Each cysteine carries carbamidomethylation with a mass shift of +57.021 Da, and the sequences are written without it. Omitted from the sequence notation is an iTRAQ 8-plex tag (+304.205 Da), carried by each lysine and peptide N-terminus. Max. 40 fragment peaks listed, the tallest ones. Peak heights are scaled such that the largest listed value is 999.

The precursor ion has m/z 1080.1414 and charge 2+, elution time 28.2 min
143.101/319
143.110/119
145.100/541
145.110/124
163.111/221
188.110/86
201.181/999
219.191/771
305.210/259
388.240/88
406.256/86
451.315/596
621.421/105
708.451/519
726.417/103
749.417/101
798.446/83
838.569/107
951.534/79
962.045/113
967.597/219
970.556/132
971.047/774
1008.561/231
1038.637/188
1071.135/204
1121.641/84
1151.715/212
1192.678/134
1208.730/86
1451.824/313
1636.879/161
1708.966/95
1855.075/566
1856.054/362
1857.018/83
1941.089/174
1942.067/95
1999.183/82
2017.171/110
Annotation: 305.210 = tag ion | 406.256 = b1 | 451.315 = y1 | 621.421 = y3 | 708.451 = y4 | 726.417 = b9^2 | 798.446 = b11^2 | 838.569 = b2 | 951.534 = y7 | 967.597 = b3 | 1008.561 = y8 | 1038.637 = b4 | 1071.135 = precursor-H2O^2 | 1121.641 = y9 | 1151.715 = b5 | 1192.678 = y10 | 1208.730 = b6 | 1451.824 = b9 | 1708.966 = b12
Peptide matches:
- TKEALGGADSGLK | 99%
Modified residues: only the fixed ones
Monoisotopic mass: 2158.2726 Da
Bonds covered: 10 of 12
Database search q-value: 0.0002
Neutral mass: 2158.268 Da

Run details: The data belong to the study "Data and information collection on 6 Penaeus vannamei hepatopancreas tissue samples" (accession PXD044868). Derived from Penaeus vannamei. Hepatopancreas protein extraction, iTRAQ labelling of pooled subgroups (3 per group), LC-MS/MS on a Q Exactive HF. Recorded for this sample: material: hepatopancreas; treatment: white spot syndrome virus infection; time: 12 h post infection. Protease used: trypsin. Run on Q Exactive HF.